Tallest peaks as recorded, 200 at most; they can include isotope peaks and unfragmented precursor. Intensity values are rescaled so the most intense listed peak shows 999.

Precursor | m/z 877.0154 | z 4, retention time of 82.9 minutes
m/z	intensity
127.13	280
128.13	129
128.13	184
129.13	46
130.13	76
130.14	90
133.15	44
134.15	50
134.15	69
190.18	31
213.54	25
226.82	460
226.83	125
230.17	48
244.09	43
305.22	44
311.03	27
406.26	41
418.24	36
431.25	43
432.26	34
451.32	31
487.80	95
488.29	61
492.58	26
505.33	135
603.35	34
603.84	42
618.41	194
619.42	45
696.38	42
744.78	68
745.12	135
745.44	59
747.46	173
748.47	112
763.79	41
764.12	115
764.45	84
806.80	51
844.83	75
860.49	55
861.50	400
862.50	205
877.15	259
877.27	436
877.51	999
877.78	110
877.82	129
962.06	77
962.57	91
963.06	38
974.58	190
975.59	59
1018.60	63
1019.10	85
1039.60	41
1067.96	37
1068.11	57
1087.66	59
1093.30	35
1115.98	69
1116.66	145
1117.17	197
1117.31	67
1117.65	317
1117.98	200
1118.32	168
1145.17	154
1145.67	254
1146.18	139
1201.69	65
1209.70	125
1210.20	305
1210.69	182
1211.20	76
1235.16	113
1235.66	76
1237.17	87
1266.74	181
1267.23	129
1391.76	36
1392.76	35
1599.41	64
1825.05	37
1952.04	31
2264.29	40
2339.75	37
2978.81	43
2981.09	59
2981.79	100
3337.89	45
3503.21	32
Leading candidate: [TMTpro]-TVLENIIEGPVIVK[TMTpro]GEPK[TMTpro]EEATAR
Probability: 99%
Mods: a TMTpro tag on the N-terminus, a TMTpro tag on K14 and a TMTpro tag on K18 | Calculated mass: 3504.0385 Da | Explained intensity: 46% | Bond coverage: 14 of 23 | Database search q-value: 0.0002
Peak assignments: 418.24 -> y4; 603.35 -> y8 2+; 696.38 -> y10 2+ +GE; 962.06 -> y12 2+ +VK[TMTpro]; 1018.60 -> y13 2+ +I; 1116.66 -> y15 2+ +PV; 744.78 -> y15 3+; 1145.17 -> y16 2+ +G; 763.79 -> y16 3+; 1209.70 -> y17 2+ +E; 806.80 -> y17 3+; 406.26 -> b1 +[TMTpro]-T; 505.33 -> b2 +V; 618.41 -> b3 +L; 747.46 -> b4 +E; 861.50 -> b5 +N; 974.58 -> b6 +I; 1087.66 -> b7 +I; 305.22 -> cleaved tag; 127.13 -> reporter; 128.13 -> reporter; 128.13 -> reporter; 129.13 -> reporter; 130.13 -> reporter; 130.14 -> reporter; 133.15 -> reporter; 134.15 -> reporter; 134.15 -> reporter; 603.84 -> y8 2+ isotope; 619.42 -> b3 isotope; 745.12 -> y15 3+ isotope; 862.50 -> b5 isotope; 962.57 -> y12 2+ isotope; 975.59 -> b6 isotope; 1019.10 -> y13 2+ isotope; 1117.17 -> y15 2+ isotope; 1145.67 -> y16 2+ isotope; 1146.18 -> y16 2+ 2nd isotope; 1210.20 -> y17 2+ isotope; 1210.69 -> y17 2+ 2nd isotope; 1211.20 -> y17 2+ 3rd isotope

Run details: Protease: trypsin. The mass spectrometer used for acquisition was Orbitrap Fusion Lumos.